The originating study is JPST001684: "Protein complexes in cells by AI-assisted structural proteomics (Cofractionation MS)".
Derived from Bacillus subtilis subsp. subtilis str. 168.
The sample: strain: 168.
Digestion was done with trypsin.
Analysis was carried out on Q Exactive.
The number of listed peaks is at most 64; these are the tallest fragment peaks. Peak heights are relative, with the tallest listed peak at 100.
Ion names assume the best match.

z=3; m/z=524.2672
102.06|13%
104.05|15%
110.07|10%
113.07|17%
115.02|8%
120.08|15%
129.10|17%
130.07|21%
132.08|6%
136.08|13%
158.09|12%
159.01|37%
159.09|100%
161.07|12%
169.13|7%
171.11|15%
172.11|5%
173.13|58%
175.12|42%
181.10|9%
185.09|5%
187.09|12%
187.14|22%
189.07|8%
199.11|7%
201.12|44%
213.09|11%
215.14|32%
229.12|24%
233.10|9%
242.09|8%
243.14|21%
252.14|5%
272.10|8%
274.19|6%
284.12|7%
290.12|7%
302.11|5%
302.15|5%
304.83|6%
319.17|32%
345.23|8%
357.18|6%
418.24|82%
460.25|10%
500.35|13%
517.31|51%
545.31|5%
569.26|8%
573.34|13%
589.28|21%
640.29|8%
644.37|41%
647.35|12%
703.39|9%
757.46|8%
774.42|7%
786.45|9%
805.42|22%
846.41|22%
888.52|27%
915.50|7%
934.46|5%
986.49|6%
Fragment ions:
175.12,y1 +R
319.17,y3 +SG
418.24,y4 +V
517.31,y5 +V
703.39,y6 +W
774.42,y7 +A
986.49,y9 +PD
229.12,b2 +VE
158.09,y1-NH3
302.15,y3-NH3
201.12,a2
284.12,int PDA
569.26,int PTASPD
102.06,immonium E
159.09,immonium W
Proposed peptides:
- VEPTASPDAWVVSGR: 0.99
Modified residues: none; Molecular formula: C69H107N19O23; Theoretical neutral mass: 1569.7787 Da; Organism: Bacillus subtilis; Residues whose order the peaks leave open: V1-E2, P3-S6, P7-D8, S13-G14